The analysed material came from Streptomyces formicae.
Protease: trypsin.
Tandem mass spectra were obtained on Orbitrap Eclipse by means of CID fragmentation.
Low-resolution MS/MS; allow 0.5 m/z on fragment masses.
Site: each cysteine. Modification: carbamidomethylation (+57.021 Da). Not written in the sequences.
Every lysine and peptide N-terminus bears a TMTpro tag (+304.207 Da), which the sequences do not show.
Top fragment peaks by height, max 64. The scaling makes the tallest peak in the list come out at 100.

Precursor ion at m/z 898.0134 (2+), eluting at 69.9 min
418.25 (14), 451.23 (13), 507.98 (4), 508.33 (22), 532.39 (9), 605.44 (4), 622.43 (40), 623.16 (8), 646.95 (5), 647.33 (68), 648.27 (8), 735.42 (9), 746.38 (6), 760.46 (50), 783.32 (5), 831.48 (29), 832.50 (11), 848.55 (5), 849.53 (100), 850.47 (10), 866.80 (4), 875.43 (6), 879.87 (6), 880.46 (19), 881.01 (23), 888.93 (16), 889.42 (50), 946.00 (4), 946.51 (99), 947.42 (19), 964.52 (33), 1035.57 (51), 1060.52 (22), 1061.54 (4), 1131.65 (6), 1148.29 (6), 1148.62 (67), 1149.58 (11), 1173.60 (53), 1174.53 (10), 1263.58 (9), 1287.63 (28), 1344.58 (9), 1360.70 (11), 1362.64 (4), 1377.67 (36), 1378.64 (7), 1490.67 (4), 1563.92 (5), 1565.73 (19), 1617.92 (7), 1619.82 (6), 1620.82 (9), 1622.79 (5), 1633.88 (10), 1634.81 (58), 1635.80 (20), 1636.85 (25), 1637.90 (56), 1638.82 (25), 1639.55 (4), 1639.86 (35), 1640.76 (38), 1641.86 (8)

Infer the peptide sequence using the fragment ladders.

Precursor: m/z 898.0134; charge: 2+; neutral mass: 1794.012 Da.

Starting from water plus a proton (19.018), the y series reads from the C-terminus:
y1 451.23: +432.21 = K(+304.21)
y2 508.33: +57.10 = G
y3 622.43: +114.10 = N
y4 735.42: +112.99 = L/I
y5 849.53: +114.11 = N
y6 964.52: +114.99 = D
y7 1035.57: +71.05 = A
y8 1148.62: +113.05 = L/I
y9 1263.58: +114.96 = D
y10 1377.67: +114.09 = N
MH+ exceeds the last y ion by 417.35, corresponding to L/I with the terminal +304.21

b ladder, starting at 1.007 for a proton, read from the N-terminus:
b1 418.25: +417.24 = L/I with the terminal +304.21
b2 532.39: +114.14 = N
b3 647.33: +114.94 = D
b4 760.46: +113.13 = L/I
b5 831.48: +71.02 = A
b6 946.51: +115.03 = D
b7 1060.52: +114.01 = N
b8 1173.60: +113.08 = L/I
b9 1287.63: +114.03 = N
b10 1344.58: +56.95 = G
Between the last b ion and the whole peptide (MH+ - H2O): 432.43 = K(+304.21)

The peptide assignment is LNDIADNINGK, for which the calculated mass is 1794.013 Da. Telling L from I takes more than these masses.

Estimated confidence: near certain
Assigned peaks: y5 = 849.53 | b6 = 946.51 | b3 = 647.33 | y8 = 1148.62 | b8 = 1173.60 | y7 = 1035.57 | prec-H2O 2+ = 889.42 | b4 = 760.46 | y3 = 622.43 | y10 = 1377.67 | y6 = 964.52 | b5 = 831.48 | b9 = 1287.63 | y2 = 508.33 | b7 = 1060.52 | b6 iso1 = 947.42 | b1 = 418.25 | y1 = 451.23 | y8 iso1 = 1149.58 | y10-NH3 = 1360.70 | y5 iso1 = 850.47 | b8 iso1 = 1174.53 | b10 = 1344.58 | y9 = 1263.58 | b2 = 532.39 | y4 = 735.42 | b3 iso1 = 648.27 | y10 iso1 = 1378.64 | y8-NH3 = 1131.65 | b7 iso1 = 1061.54 | y3-NH3 = 605.44